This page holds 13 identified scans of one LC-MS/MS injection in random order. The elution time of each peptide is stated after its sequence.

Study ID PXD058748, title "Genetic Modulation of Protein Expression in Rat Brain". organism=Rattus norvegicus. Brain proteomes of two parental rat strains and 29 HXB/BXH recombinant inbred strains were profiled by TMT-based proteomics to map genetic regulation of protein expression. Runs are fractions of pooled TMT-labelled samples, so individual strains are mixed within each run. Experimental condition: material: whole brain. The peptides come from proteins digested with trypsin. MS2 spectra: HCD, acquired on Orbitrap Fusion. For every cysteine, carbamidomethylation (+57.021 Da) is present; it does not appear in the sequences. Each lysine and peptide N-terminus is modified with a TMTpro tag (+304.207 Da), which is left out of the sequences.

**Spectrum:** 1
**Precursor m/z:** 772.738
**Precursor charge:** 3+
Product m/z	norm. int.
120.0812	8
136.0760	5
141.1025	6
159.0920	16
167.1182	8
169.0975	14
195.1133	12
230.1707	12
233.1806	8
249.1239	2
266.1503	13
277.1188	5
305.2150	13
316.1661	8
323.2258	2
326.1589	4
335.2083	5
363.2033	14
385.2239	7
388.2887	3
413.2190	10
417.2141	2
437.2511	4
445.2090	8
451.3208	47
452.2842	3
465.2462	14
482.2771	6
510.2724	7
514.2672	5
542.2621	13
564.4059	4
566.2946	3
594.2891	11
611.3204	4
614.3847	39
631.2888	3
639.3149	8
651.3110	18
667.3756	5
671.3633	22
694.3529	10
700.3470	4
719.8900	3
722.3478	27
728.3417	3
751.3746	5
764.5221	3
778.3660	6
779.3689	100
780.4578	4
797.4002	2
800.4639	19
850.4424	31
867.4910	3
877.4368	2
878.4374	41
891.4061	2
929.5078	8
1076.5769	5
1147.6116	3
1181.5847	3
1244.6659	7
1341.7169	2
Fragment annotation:
y(1) +K: 451.3208
y(2) +Y: 614.3847
y(3) +W: 800.4639
y(4) +E: 929.5078
y(5) +F: 1076.5769
y(6) +A: 1147.6116
y(7) +P: 1244.6659
y(8) +P: 1341.7169
y(8)^2: 671.3633
y(9)^2 +P: 719.8900
b(1) +C: 465.2462
b(2) +E: 594.2891
b(3) +G: 651.3110
b(4) +A: 722.3478
b(5) +G: 779.3689
b(6) +V: 878.4374
a(1): 437.2511
a(2): 566.2946
a(4): 694.3529
a(5): 751.3746
a(6): 850.4424
int PA-CO: 141.1025
int PP-CO: 167.1182
int PA: 169.0975
int PP: 195.1133
int FE-CO: 249.1239
int PPA: 266.1503
int FE: 277.1188
int PAF: 316.1661
int PPPA: 363.2033
int PPAF: 413.2190
int PAFE: 445.2090
int PPPAF: 510.2724
int PPAFE: 542.2621
int PAFEW: 631.2888
int PPPAFE: 639.3149
int PPAFEW: 728.3417
immonium F: 120.0812
immonium Y: 136.0760
immonium W: 159.0920
tag ion: 305.2150
Match: CEGAGVPPPAFEWYK
Estimated probability: 0.99
Lower-ranked matches: none close
Elution time: 104.3 minutes

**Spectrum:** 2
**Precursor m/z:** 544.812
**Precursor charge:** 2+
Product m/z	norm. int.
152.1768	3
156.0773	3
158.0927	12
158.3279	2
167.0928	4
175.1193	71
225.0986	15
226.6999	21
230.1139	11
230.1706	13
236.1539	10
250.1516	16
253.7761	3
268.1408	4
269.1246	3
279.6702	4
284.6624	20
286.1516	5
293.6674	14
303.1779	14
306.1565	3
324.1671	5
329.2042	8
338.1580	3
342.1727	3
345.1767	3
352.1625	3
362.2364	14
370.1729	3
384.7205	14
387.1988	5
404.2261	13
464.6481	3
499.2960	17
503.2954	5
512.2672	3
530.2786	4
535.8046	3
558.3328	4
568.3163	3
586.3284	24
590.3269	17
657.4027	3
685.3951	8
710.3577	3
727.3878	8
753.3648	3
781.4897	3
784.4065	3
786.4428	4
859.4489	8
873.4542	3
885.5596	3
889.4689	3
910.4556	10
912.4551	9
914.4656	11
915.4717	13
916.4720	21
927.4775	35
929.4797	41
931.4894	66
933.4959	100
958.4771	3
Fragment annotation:
y(1) +R: 175.1193
y(2) +Q: 303.1779
y(3) +T: 404.2261
y(4) +V: 503.2954
y(5) +S: 590.3269
y(6) +H: 727.3878
b(1) +G: 362.2364
b(2) +H: 499.2960
b(3) +S: 586.3284
b(4) +V: 685.3951
b(5) +T: 786.4428
y(1)-NH3: 158.0927
y(2)-NH3: 286.1516
y(3)-NH3: 387.1988
y(6)-NH3: 710.3577
b(3)-H2O: 568.3163
b(5)-H2O^2: 384.7205
a(3): 558.3328
a(4): 657.4027
precursor-H2O^2: 535.8046
int HSV-H2O: 306.1565
int HSV: 324.1671
Match: GHSVTQR
Estimated probability: 0.99
Lower-ranked matches: none close
Elution time: 12.1 minutes

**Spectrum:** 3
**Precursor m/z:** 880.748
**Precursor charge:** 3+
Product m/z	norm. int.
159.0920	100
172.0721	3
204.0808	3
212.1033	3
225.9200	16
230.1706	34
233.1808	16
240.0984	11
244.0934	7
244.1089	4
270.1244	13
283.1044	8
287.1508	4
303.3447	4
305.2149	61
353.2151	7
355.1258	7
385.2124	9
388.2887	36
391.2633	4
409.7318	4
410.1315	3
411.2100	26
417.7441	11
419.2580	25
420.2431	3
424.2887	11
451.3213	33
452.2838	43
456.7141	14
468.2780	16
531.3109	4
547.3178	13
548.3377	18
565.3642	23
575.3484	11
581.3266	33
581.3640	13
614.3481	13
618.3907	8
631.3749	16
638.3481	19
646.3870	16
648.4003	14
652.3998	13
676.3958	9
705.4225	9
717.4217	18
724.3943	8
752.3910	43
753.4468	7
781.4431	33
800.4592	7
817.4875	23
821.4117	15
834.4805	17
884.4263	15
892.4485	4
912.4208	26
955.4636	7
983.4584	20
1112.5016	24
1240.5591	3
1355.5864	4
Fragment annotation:
y(1) +K: 451.3213
y(2) +N: 565.3642
b(1) +F: 452.2838
b(2) +E: 581.3266
b(3) +G: 638.3481
b(4) +N: 752.3910
b(5) +C: 912.4208
b(6) +A: 983.4584
b(7) +E: 1112.5016
b(8) +Q: 1240.5591
b(9) +D: 1355.5864
y(2)-NH3: 548.3377
y(3)-CH4SO: 648.4003
y(4)-CH4SO: 834.4805
a(1): 424.2887
a(4): 724.3943
a(5): 884.4263
a(6): 955.4636
immonium W: 159.0920
tag ion: 305.2149
Match: FEGNCAEQDGSGWWM[+15.9949]NK
Estimated probability: 0.98
Lower-ranked matches: none close
Elution time: 95.3 minutes

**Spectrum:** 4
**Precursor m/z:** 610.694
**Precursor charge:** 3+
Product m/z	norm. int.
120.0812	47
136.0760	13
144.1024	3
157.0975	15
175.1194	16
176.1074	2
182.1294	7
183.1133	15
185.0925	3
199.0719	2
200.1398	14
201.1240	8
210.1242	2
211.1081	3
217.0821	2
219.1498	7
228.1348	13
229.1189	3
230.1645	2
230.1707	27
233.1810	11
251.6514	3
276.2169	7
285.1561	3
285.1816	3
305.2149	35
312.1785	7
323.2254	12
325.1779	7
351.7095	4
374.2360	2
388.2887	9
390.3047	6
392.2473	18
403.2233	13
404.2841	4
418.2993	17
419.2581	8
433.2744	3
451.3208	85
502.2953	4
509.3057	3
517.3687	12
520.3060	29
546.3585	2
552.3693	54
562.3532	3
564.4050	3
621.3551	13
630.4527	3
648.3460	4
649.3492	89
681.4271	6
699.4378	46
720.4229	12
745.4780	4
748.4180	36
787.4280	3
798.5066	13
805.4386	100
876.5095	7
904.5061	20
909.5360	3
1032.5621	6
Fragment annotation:
y(1) +K: 451.3208
y(2) +T: 552.3693
y(3) +F: 699.4378
y(4) +V: 798.5066
b(1) +S: 392.2473
b(2) +Q: 520.3060
b(3) +E: 649.3492
b(4) +V: 748.4180
b(5) +G: 805.4386
b(6) +V: 904.5061
b(7) +Q: 1032.5621
y(3)-H2O: 681.4271
y(5)-NH3: 909.5360
b(2)-H2O: 502.2953
b(5)-H2O: 787.4280
a(3): 621.3551
a(4): 720.4229
a(6): 876.5095
int VG: 157.0975
int VQ-CO: 200.1398
int EV-CO: 201.1240
int EV-H2O: 211.1081
int VQ: 228.1348
int EV: 229.1189
int GVQ: 285.1561
immonium F: 120.0812
tag ion: 305.2149
Match: SQEVGVQVFTK
Estimated probability: 0.99
Lower-ranked matches: none close
Elution time: 98.0 minutes

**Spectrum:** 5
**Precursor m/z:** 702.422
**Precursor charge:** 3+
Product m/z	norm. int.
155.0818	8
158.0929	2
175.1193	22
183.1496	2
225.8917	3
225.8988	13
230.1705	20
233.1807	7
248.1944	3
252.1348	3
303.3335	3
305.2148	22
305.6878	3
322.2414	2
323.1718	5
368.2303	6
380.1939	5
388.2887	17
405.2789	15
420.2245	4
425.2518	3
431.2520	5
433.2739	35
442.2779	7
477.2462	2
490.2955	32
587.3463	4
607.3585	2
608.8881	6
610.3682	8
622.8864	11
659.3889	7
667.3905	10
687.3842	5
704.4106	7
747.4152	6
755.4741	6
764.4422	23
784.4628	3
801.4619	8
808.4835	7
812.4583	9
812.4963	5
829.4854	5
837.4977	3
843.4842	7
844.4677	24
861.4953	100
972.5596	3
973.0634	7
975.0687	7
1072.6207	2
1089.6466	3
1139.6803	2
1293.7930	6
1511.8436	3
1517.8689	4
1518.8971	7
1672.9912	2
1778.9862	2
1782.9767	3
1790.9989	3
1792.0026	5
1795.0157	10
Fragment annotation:
y(1) +R: 175.1193
y(4) +GPI: 442.2779
y(6) +PA: 610.3682
y(6)^2: 305.6878
y(7) +G: 667.3905
y(8) +P: 764.4422
y(9) +P: 861.4953
y(9)^2: 431.2520
y(10) +K: 1293.7930
y(12) +PQ: 1518.8971
y(13)^2 +P: 808.4835
y(14) +G: 1672.9912
b(1) +Q: 433.2739
b(2) +G: 490.2955
b(3) +P: 587.3463
b(5) +PQ: 812.4583
b(6)^2 +K: 622.8864
y(1)-NH3: 158.0929
y(3)-NH3: 368.2303
y(4)-NH3: 425.2518
y(8)-NH3: 747.4152
y(9)-NH3: 844.4677
a(1): 405.2789
a(5): 784.4628
int GP: 155.0818
int GPP: 252.1348
int PPQ: 323.1718
int GPPQ: 380.1939
int PPGPA: 420.2245
int PPGPAG: 477.2462
int PPQK: 755.4741
tag ion: 305.2148
Match: QGPPQKPPGPAGPIR
Estimated probability: 0.99
Lower-ranked matches: none close
Elution time: 70.2 minutes

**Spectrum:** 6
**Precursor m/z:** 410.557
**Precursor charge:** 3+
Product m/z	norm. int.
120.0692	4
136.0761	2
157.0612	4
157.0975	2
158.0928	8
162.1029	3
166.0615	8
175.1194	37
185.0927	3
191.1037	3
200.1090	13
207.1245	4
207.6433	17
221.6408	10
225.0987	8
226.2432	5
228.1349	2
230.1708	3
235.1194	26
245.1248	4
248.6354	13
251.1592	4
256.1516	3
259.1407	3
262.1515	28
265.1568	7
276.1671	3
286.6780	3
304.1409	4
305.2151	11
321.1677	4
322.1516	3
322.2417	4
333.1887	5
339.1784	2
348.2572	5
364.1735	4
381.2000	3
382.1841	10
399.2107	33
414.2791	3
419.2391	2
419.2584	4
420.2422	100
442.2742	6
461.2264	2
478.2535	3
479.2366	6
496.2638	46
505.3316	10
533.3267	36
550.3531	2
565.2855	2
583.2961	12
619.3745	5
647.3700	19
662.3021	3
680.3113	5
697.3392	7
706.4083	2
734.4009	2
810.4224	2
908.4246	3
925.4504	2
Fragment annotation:
y(1) +R: 175.1194
y(2) +S: 262.1515
y(3) +H: 399.2107
y(3)^2: 200.1090
y(4) +P: 496.2638
y(4)^2: 248.6354
y(5) +S: 583.2961
y(6) +N: 697.3392
y(7) +L: 810.4224
b(1) +D: 420.2422
b(2) +L: 533.3267
b(3) +N: 647.3700
b(4) +S: 734.4009
y(1)-NH3: 158.0928
y(2)-NH3: 245.1248
y(3)-H2O: 381.2000
y(3)-NH3: 382.1841
y(3)-H2O^2: 191.1037
y(4)-H2O: 478.2535
y(4)-NH3: 479.2366
y(5)-H2O: 565.2855
y(6)-NH3: 680.3113
a(2): 505.3316
a(3): 619.3745
a(4): 706.4083
int SP-CO: 157.0975
int SP: 185.0927
int PH-CO: 207.1245
int HS: 225.0987
int LN: 228.1349
int PH: 235.1194
int SPH-H2O: 304.1409
int SPH: 322.1516
tag ion: 305.2151
Match: DLNSPHSR
Estimated probability: 0.99
Lower-ranked matches: none close
Elution time: 19.7 minutes

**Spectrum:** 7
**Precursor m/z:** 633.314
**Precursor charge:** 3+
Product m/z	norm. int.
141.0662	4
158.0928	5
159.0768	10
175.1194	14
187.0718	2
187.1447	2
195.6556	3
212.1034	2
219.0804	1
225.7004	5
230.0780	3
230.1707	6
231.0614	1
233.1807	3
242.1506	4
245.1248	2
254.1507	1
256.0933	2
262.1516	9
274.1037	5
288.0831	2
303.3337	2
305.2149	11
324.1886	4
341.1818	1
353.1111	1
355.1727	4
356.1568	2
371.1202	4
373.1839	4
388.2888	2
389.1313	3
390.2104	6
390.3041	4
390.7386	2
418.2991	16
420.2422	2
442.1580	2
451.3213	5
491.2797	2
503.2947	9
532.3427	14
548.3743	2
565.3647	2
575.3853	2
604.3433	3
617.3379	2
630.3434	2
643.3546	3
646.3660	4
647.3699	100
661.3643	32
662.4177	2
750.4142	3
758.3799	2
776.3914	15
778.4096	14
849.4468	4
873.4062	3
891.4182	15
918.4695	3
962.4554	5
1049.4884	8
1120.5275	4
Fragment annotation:
y(1) +R: 175.1194
y(2) +S: 262.1516
y(3) +Q: 390.2104
y(4) +L: 503.2947
y(5) +T: 604.3433
y(6) +G: 661.3643
y(7) +D: 776.3914
y(8) +D: 891.4182
y(9) +A: 962.4554
y(10) +S: 1049.4884
y(11) +A: 1120.5275
b(1) +L: 418.2991
b(2) +N: 532.3427
b(3) +D: 647.3699
b(4) +M: 778.4096
b(5) +A: 849.4468
y(1)-NH3: 158.0928
y(2)-NH3: 245.1248
y(3)-NH3: 373.1839
y(6)-H2O: 643.3546
y(7)-H2O: 758.3799
y(8)-H2O: 873.4062
b(3)-NH3: 630.3434
b(6)-H2O: 918.4695
a(1): 390.3041
a(4): 750.4142
int AS-H2O: 141.0662
int AS: 159.0768
int AD: 187.0718
int ND: 230.0780
int DD: 231.0614
int LQ: 242.1506
int SAD-H2O: 256.0933
int SAD: 274.1037
int DDG: 288.0831
int SADD: 389.1313
tag ion: 305.2149
Match: LNDMASADDGTLQSR
Estimated probability: 0.99
Lower-ranked matches: none close
Elution time: 82.5 minutes

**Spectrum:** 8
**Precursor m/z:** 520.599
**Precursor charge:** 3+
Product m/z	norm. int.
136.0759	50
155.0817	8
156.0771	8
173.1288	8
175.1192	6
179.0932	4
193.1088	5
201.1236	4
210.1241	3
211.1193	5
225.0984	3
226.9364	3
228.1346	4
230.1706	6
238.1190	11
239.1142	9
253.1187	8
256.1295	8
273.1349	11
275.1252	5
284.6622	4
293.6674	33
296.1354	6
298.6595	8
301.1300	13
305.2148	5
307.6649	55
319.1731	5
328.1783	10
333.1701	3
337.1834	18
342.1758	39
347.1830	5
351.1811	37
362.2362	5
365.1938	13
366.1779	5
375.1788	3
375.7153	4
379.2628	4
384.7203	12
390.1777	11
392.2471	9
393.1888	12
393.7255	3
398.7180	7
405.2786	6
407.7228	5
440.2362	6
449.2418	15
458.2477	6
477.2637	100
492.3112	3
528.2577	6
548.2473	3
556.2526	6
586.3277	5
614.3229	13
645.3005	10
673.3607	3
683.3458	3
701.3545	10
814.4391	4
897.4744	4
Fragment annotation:
y(2) +YA: 253.1187
y(3) +H: 390.1777
y(5) +GT: 548.2473
y(6) +P: 645.3005
b(1) +G: 362.2362
b(2) +D: 477.2637
b(3) +H: 614.3229
b(3)^2: 307.6649
b(4) +S: 701.3545
b(4)^2: 351.1811
b(5) +L: 814.4391
b(5)^2: 407.7228
b(6)^2 +T: 458.2477
b(3)-H2O^2: 298.6595
b(4)-H2O: 683.3458
b(4)-H2O^2: 342.1758
b(5)-H2O^2: 398.7180
b(6)-H2O: 897.4744
b(6)-H2O^2: 449.2418
a(3): 586.3277
a(4): 673.3607
int PG: 155.0817
int SL-CO: 173.1288
int SL: 201.1236
int TH-CO: 211.1193
int HS: 225.0984
int TPG-H2O: 238.1190
int TH: 239.1142
int TPG: 256.1295
int HY-CO: 273.1349
int GTH: 296.1354
int HY: 301.1300
int PGTH: 393.1888
int PGTHY: 556.2526
immonium Y: 136.0759
tag ion: 305.2148
Match: GDHSLTPGTHYA
Estimated probability: 0.99
Lower-ranked matches: none close
Elution time: 44.0 minutes

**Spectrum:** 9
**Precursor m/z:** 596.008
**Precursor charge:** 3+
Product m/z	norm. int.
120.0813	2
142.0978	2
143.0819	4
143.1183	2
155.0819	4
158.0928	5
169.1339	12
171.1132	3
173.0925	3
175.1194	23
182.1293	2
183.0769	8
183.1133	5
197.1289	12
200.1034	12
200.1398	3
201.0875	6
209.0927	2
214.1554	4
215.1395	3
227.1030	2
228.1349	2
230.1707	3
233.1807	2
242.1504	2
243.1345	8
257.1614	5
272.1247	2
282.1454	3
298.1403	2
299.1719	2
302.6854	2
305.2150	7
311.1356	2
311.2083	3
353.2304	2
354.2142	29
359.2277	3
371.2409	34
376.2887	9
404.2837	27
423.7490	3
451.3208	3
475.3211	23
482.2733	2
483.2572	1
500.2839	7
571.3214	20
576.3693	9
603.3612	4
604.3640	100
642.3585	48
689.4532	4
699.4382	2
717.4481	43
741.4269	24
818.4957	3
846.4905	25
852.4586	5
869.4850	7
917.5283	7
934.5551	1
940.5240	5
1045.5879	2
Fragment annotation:
y(1) +R: 175.1194
y(3) +PV: 371.2409
y(4) +E: 500.2839
y(5) +A: 571.3214
y(6) +A: 642.3585
y(7) +V: 741.4269
y(8) +Q: 869.4850
y(9) +A: 940.5240
b(1) +V: 404.2837
b(2) +A: 475.3211
b(3) +E: 604.3640
b(4) +L: 717.4481
b(5) +E: 846.4905
b(6) +A: 917.5283
b(7) +Q: 1045.5879
y(1)-NH3: 158.0928
y(2)-NH3: 257.1614
y(3)-H2O: 353.2304
y(3)-NH3: 354.2142
y(4)-H2O: 482.2733
y(4)-NH3: 483.2572
y(8)-NH3: 852.4586
b(4)-H2O: 699.4382
a(1): 376.2887
a(3): 576.3693
a(4): 689.4532
a(5): 818.4957
int AA: 143.0819
int VA-CO: 143.1183
int PV-CO: 169.1339
int VA: 171.1132
int AE-CO: 173.0925
int AE-H2O: 183.0769
int PV: 197.1289
int AQ: 200.1034
int QV-CO: 200.1398
int AE: 201.0875
int EP-H2O: 209.0927
int EL-CO: 215.1395
int EP: 227.1030
int QV: 228.1349
int VAA: 242.1504
int EL: 243.1345
int AAE: 272.1247
int AEP: 298.1403
int AQV: 299.1719
tag ion: 305.2150
Match: VAELEAQVAAEPVR
Estimated probability: 0.99
Lower-ranked matches: none close
Elution time: 99.7 minutes

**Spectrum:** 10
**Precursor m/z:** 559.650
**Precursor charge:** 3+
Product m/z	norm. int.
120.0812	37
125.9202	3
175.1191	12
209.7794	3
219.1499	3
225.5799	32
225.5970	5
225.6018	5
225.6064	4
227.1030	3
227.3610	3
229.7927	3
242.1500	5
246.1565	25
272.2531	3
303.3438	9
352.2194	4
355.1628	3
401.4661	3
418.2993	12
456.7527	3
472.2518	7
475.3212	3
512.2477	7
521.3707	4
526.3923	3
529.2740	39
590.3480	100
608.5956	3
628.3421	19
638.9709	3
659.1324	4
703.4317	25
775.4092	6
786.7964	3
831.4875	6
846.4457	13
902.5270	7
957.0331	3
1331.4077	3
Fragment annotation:
y(1) +R: 175.1191
y(2) +A: 246.1565
y(4) +PE: 472.2518
y(5) +G: 529.2740
y(6) +V: 628.3421
y(7) +F: 775.4092
y(8) +A: 846.4457
b(1) +I: 418.2993
b(2) +G: 475.3212
b(3) +D: 590.3480
b(4) +L: 703.4317
b(5) +Q: 831.4875
b(6) +A: 902.5270
y(5)-NH3: 512.2477
int PE: 227.1030
int LQ: 242.1500
int GPEA: 355.1628
immonium F: 120.0812
Match: IGDLQAFVGPEAR
Estimated probability: 0.99
Lower-ranked matches: none close
Elution time: 104.1 minutes

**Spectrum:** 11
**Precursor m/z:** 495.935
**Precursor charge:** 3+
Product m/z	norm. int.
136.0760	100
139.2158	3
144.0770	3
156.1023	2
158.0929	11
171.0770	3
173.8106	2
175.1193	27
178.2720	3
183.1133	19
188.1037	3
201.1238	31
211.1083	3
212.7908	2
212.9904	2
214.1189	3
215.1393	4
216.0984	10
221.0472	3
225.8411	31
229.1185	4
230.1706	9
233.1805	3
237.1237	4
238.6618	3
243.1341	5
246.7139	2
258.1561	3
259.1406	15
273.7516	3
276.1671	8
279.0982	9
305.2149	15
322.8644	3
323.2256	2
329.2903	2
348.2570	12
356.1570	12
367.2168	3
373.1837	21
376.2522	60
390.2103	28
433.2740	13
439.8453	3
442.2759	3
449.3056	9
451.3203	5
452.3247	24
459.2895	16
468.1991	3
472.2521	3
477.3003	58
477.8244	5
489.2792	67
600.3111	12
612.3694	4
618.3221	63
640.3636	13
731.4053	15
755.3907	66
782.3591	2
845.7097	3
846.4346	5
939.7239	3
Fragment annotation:
y(1) +R: 175.1193
y(2) +T: 276.1671
y(3) +N: 390.2103
y(4) +V: 489.2792
y(5) +E: 618.3221
y(6) +I: 731.4053
y(7) +D: 846.4346
b(1) +A: 376.2522
b(2) +T: 477.3003
b(3) +Y: 640.3636
b(4) +D: 755.3907
y(1)-NH3: 158.0929
y(2)-H2O: 258.1561
y(2)-NH3: 259.1406
y(3)-NH3: 373.1837
y(4)-NH3: 472.2521
y(5)-H2O: 600.3111
b(2)-H2O: 459.2895
a(1): 348.2570
a(2): 449.3056
a(3): 612.3694
int NT-CO: 188.1037
int DI-CO: 201.1238
int VN: 214.1189
int IE-CO: 215.1393
int NT: 216.0984
int DI: 229.1185
int IE: 243.1341
int YD: 279.0982
immonium Y: 136.0760
tag ion: 305.2149
Match: ATYDIEVNTR
Estimated probability: 0.99
Lower-ranked matches: none close
Elution time: 73.9 minutes

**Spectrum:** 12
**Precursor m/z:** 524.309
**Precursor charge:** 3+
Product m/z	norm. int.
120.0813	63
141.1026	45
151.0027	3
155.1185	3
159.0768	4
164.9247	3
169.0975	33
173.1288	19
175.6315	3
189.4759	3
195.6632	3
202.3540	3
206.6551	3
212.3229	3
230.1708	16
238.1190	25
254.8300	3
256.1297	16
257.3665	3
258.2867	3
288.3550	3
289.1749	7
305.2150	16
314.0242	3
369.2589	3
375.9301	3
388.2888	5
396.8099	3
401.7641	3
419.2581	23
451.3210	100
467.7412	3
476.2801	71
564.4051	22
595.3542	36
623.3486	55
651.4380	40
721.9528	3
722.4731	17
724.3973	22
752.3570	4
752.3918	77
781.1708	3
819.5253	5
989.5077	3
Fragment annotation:
y(1) +K: 451.3210
y(2) +L: 564.4051
y(3) +S: 651.4380
y(4) +A: 722.4731
y(5) +P: 819.5253
b(1) +N: 419.2581
b(2) +G: 476.2801
b(3) +F: 623.3486
b(4) +E: 752.3918
b(7)-H2O: 989.5077
a(3): 595.3542
a(4): 724.3973
int PA-CO: 141.1026
int AS: 159.0768
int PA: 169.0975
int PAS-H2O: 238.1190
int PAS: 256.1297
immonium F: 120.0813
tag ion: 305.2150
Match: NGFEPASLK
Estimated probability: 0.99
Lower-ranked matches: none close
Elution time: 93.9 minutes

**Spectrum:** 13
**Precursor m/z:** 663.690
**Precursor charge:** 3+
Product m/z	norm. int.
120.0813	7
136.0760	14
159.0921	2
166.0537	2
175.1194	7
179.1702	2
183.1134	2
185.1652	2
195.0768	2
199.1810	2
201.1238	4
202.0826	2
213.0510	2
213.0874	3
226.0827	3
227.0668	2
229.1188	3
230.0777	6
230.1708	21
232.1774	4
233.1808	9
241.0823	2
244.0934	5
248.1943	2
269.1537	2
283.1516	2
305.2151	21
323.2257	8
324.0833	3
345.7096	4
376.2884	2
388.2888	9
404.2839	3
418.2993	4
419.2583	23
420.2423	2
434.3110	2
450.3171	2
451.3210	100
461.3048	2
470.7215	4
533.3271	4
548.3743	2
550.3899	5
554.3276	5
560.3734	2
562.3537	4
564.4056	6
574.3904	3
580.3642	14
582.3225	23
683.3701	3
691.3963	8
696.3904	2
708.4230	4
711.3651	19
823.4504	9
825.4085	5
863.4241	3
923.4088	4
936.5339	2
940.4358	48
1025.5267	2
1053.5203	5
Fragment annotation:
y(1) +K: 451.3210
y(2) +E: 580.3642
y(3) +Q: 708.4230
y(4) +D: 823.4504
y(5) +L: 936.5339
b(1) +N: 419.2583
b(2) +Y: 582.3225
b(3) +E: 711.3651
b(4) +N: 825.4085
b(5) +D: 940.4358
b(6) +L: 1053.5203
y(2)-H2O: 562.3537
y(3)-NH3: 691.3963
y(3)-H2O^2: 345.7096
b(5)-NH3: 923.4088
a(2): 554.3276
a(3): 683.3701
a(6): 1025.5267
int DL-CO: 201.1238
int ND-CO: 202.0826
int EN-H2O: 226.0827
int DL: 229.1188
int ND: 230.0777
int EN: 244.0934
immonium Y: 136.0760
tag ion: 305.2151
Match: NYENDLLDQEK
Estimated probability: 0.99
Lower-ranked matches: none close
Elution time: 94.9 minutes